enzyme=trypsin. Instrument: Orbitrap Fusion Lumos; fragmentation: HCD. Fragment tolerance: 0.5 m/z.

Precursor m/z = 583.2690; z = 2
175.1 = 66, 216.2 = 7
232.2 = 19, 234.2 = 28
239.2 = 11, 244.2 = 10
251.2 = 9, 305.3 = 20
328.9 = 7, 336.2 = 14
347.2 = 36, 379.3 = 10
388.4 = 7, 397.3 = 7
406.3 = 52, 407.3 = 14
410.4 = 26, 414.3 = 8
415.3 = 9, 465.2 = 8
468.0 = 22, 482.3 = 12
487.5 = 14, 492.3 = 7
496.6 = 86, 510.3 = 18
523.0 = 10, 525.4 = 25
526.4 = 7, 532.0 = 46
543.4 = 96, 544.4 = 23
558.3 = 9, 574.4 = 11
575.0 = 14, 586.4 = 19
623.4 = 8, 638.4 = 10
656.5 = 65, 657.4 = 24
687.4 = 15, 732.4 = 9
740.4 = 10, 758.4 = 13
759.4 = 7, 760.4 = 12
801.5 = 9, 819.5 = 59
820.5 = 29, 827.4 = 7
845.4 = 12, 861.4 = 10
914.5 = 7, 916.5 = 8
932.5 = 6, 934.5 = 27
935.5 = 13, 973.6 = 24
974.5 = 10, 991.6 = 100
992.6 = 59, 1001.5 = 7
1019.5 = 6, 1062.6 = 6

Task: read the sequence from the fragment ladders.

The neutral mass is 1164.523 Da for the 2+ precursor at m/z 583.2690.

Start at 19.018 (water plus a proton) and follow the y series from the C-terminus:
y2 234.2: +215.2 = perhaps K/Q + S, or N + T (order unknown)
y3 305.3: +71.1 = A
y4 406.3: +101.0 = T
y5 543.4: +137.1 = H
y6 656.5: +113.1 = L/I
y7 819.5: +163.0 = Y
y8 934.5: +115.0 = D
y9 991.6: +57.1 = G
y10 1062.6: +71.0 = A
Between the last y ion and the whole peptide (MH+): 102.9 = C

The b ladder begins at 1.007 (a proton) and is read from the N-terminus:
b2 175.1: +174.1 = a gap consistent with S + S
b3 232.2: +57.1 = G
b4 347.2: +115.0 = D
b5 510.3: +163.1 = Y
b6 623.4: +113.1 = L/I
b7 760.4: +137.0 = H
b8 861.4: +101.0 = T
b9 932.5: +71.1 = A
b10 1019.5: +87.0 = S
Going from the last b ion to the whole peptide (MH+ minus water): 128.0 = K/Q

The peptide comes out as CAGDYLHTASK, calculated mass 1164.523 Da. These steps cannot tell L from I or K from Q.

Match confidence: 99%
Assigned peaks: 234.2 (y(2)), 305.3 (y(3)), 406.3 (y(4)), 543.4 (y(5)), 656.5 (y(6)), 328.9 (y(6)(2+)), 819.5 (y(7)), 410.4 (y(7)(2+)), 934.5 (y(8)), 468.0 (y(8)(2+)), 991.6 (y(9)), 496.6 (y(9)(2+)), 1062.6 (y(10)), 532.0 (y(10)(2+)), 175.1 (b(2)), 232.2 (b(3)), 347.2 (b(4)), 510.3 (b(5)), 623.4 (b(6)), 760.4 (b(7)), 861.4 (b(8)), 932.5 (b(9)), 1019.5 (b(10)), 216.2 (y(2)-H2O), 388.4 (y(4)-H2O), 525.4 (y(5)-H2O), 638.4 (y(6)-H2O), 801.5 (y(7)-H2O), 916.5 (y(8)-H2O), 973.6 (y(9)-H2O), 492.3 (b(5)-H2O), 914.5 (b(9)-H2O), 1001.5 (b(10)-H2O), 732.4 (a(7)), 574.4 (precursor-H2O(2+)), 407.3 (y(4) isotope), 544.4 (y(5) isotope), 657.4 (y(6) isotope), 820.5 (y(7) isotope), 935.5 (y(8) isotope), 992.6 (y(9) isotope)